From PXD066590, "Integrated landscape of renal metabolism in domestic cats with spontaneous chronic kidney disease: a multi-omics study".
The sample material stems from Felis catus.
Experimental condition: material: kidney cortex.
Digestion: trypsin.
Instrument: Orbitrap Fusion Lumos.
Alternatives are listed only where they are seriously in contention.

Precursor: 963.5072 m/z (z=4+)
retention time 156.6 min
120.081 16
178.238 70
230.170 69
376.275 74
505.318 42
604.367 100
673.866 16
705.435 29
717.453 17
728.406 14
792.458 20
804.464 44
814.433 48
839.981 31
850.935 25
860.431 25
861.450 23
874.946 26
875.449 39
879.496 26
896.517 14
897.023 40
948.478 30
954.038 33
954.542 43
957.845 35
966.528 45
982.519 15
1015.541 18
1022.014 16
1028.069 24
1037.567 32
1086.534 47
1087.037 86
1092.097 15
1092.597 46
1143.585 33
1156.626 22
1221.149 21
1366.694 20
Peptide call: DIK(tmt)EK(tmt)LC(cam)YVALDFEQEMATAASSSSLEK(tmt), strong, 90%
PTMs: a TMT 6/10/11-plex tag on K3, a TMT 6/10/11-plex tag on K5, carbamidomethylation on C7 and a TMT 6/10/11-plex tag on K28; Monoisotopic mass: 3849.9989 Da; Cleavages seen: 12 of 27; Precursor neutral mass: 3850.000 Da; Order taken from the database: D1-V9, F13-E14, Q15-A20, S25-L26
Assignments: {"immonium F": 120.081, "tag ion": 230.170, "y1+": 376.275, "y2+": 505.318, "y4+": 705.435, "y5+": 792.458, "b9++": 804.464, "b10++": 839.981, "y6+": 879.496, "b11++": 896.517, "b12++": 954.038, "b12++ M+1": 954.542, "y7+": 966.528, "y8+": 1037.567, "y18++": 1087.037, "b14++": 1092.097}